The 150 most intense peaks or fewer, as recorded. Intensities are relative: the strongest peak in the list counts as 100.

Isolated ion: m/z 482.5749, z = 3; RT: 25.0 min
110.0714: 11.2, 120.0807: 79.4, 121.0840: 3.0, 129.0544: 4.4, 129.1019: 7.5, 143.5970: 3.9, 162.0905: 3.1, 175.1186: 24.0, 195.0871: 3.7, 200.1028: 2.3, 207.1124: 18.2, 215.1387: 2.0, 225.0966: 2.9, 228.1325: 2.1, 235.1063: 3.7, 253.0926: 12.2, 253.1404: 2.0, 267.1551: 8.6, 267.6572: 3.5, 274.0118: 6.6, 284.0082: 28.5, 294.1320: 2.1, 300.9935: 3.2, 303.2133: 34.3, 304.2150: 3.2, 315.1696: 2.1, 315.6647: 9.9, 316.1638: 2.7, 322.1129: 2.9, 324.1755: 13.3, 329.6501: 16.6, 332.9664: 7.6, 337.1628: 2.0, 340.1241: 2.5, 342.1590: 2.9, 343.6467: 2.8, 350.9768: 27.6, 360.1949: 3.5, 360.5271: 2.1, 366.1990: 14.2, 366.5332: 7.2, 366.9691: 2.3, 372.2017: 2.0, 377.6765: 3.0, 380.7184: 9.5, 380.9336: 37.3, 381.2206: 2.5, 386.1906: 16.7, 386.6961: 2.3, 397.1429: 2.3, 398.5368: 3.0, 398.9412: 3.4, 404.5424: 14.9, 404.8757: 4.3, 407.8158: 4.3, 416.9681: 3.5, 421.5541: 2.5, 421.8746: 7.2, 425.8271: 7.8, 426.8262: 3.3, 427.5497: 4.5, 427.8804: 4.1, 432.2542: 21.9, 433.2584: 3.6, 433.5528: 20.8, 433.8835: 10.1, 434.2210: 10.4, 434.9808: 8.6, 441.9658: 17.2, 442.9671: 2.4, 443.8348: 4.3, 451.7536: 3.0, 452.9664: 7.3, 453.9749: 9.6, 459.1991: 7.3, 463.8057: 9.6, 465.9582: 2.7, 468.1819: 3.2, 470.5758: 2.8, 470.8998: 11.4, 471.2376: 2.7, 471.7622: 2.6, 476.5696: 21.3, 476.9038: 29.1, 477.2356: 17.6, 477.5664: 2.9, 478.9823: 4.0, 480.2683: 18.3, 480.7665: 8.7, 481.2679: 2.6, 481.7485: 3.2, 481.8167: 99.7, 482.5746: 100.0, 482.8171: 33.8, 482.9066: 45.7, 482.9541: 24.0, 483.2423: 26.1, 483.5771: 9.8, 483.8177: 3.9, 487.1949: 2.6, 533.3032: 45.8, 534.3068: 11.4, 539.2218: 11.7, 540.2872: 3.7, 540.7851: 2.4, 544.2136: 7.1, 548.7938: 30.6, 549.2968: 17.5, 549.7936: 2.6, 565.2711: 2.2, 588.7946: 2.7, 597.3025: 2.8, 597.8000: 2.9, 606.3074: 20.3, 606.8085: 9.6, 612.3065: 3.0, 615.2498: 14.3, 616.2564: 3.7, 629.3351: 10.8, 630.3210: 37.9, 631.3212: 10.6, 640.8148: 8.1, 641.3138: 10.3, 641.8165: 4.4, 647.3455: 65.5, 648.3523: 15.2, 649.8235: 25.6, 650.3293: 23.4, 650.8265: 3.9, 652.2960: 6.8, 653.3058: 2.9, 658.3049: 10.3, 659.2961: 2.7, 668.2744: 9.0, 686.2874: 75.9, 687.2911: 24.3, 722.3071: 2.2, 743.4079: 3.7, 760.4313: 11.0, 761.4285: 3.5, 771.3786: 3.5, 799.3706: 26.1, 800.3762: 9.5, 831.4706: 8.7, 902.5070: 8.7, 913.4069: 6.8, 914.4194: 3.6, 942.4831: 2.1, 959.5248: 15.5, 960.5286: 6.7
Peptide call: FSDHGAALNTEKR (0.99)
Elemental formula: C61H96N20O21
Theoretical neutral mass: 1444.7059 Da
Error: -2.1 ppm
Intensity explained: 71%
Backbone bonds with an ion: 12 of 12
Protein match: Zinc finger protein 462 (ZNF462, Q96JM2)
Location: 2401-2413
Species: Homo sapiens
Observed mass: 1444.703 Da
Residues whose order the peaks leave open: none
Annotated peaks: 110.0714 immonium H; 120.0807 immonium F; 121.0840 immonium F 13C; 143.5970 y2-NH3^2+; 175.1186 y1; 195.0871 int HG; 200.1028 int GAA; 207.1124 a2; 225.0966 int DH-CO; 228.1325 int LN; 235.1063 b2; 253.0926 int DH; 267.1551 y4^2+; 267.6572 y4^2+ 13C; 303.2133 y2; 304.2150 y2 13C; 315.1696 y5-H2O^2+; 315.6647 y5-NH3^2+; 316.1638 y5-NH3^2+ 13C; 322.1129 int SDH-H2O; 324.1755 y5^2+; 337.1628 int HGAA; 340.1241 int SDH; 343.6467 b7^2+; 366.1990 y10^3+; 366.5332 y10^3+ 13C; 372.2017 y6-NH3^2+; 380.7184 y6^2+; 381.2206 y6^2+ 13C; 397.1429 int SDHG; 404.5424 y11^3+; 404.8757 y11^3+ 13C; 432.2542 y3; 433.2584 y3 13C; 433.5528 y12^3+; 433.8835 y12^3+ 13C; 434.2210 y12^3+ 13C2; 451.7536 y8^2+; 459.1991 a4; 476.5696 parent-H2O^3+; 476.9038 parent-NH3^3+; 477.2356 parent-NH3^3+ 13C; 477.5664 parent-NH3^3+ 13C2; 480.2683 y9^2+; 480.7665 y9^2+ 13C; 481.2679 y9^2+ 13C2; 482.5746 parent^3+; 482.9066 parent^3+ 13C; 483.2423 parent^3+ 13C2; 483.5771 parent^3+ 13C3; 487.1949 b4; 533.3032 y4; 534.3068 y4 13C; 540.2872 y10-NH3^2+; 540.7851 y10-NH3^2+ 13C; 544.2136 b5; 548.7938 y10^2+; 549.2968 y10^2+ 13C; 549.7936 y10^2+ 13C2; 597.3025 y11-H2O^2+; 597.8000 y11-NH3^2+; 606.3074 y11^2+; 606.8085 y11^2+ 13C; 615.2498 b6; 616.2564 b6 13C; 629.3351 y5-H2O; 630.3210 y5-NH3; 631.3212 y5-NH3 13C; 640.8148 y12-H2O^2+; 641.3138 y12-NH3^2+; 641.8165 y12-NH3^2+ 13C; 647.3455 y5; 648.3523 y5 13C; 649.8235 y12^2+; 650.3293 y12^2+ 13C; 650.8265 y12^2+ 13C2; 668.2744 b7-H2O; 686.2874 b7; 687.2911 b7 13C; 743.4079 y6-NH3; 760.4313 y6; 761.4285 y6 13C; 771.3786 a8; 799.3706 b8; 800.3762 b8 13C; 831.4706 y7; 902.5070 y8; 913.4069 b9; 959.5248 y9; 960.5286 y9 13C

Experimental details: The sample analysed here came from Homo sapiens. Digest: trypsin. Fragmentation technique: HCD.